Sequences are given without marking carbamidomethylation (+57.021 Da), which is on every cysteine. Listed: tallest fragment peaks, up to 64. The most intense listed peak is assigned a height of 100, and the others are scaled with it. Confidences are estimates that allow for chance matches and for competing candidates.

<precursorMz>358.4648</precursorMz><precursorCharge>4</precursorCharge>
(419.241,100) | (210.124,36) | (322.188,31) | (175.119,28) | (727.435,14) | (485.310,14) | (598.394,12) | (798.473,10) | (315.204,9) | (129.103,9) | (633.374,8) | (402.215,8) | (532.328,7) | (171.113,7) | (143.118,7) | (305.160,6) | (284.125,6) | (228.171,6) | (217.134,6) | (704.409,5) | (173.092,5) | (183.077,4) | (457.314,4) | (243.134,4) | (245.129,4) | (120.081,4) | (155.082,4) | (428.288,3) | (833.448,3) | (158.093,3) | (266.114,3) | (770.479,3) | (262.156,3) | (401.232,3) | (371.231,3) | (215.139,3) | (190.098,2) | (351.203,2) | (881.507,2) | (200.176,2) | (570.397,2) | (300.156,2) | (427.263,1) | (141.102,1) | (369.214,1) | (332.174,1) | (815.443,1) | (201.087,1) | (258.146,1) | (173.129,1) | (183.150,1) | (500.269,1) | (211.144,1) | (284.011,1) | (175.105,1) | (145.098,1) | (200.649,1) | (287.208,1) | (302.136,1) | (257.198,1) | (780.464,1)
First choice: KVSLGLEATLPFR [99%]
Theoretical neutral mass: 1429.8293 Da
Mass error: +0.6 ppm
Cleavages seen: 11 of 12
Organism: Homo sapiens
Precursor neutral mass: 1429.830 Da
Stretches of unproven order: K1-V2
Peak labels: {"y1": 175.119, "y2": 322.188, "y3": 419.241, "y3^2": 210.124, "y4": 532.328, "y5": 633.374, "y6": 704.409, "y7": 833.448, "b2": 228.171, "b3": 315.204, "b4": 428.288, "b5": 485.310, "b6": 598.394, "b7": 727.435, "b8": 798.473, "y1-NH3": 158.093, "y2-NH3": 305.160, "y3-H2O": 401.232, "y3-NH3": 402.215, "y7-H2O": 815.443, "b2-NH3": 211.144, "b8-H2O": 780.464, "b9-H2O": 881.507, "a2": 200.176, "a3": 287.208, "a5": 457.314, "a6": 570.397, "a8": 770.479, "internal-LG-CO": 143.118, "internal-AT-CO": 145.098, "internal-AT-H2O": 155.082, "internal-LG": 171.113, "internal-AT": 173.092, "internal-EA-H2O": 183.077, "internal-EA": 201.087, "internal-TL": 215.139, "internal-PF-CO": 217.134, "internal-LE": 243.134, "internal-PF": 245.129, "internal-SLG": 258.146, "internal-EAT-H2O": 284.125, "internal-GLE": 300.156, "internal-EAT": 302.136, "internal-SLGL": 371.231, "imm. F": 120.081}

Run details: Sample from Homo sapiens. Peptides were generated by digestion with trypsin. MS2 fragmentation method: HCD.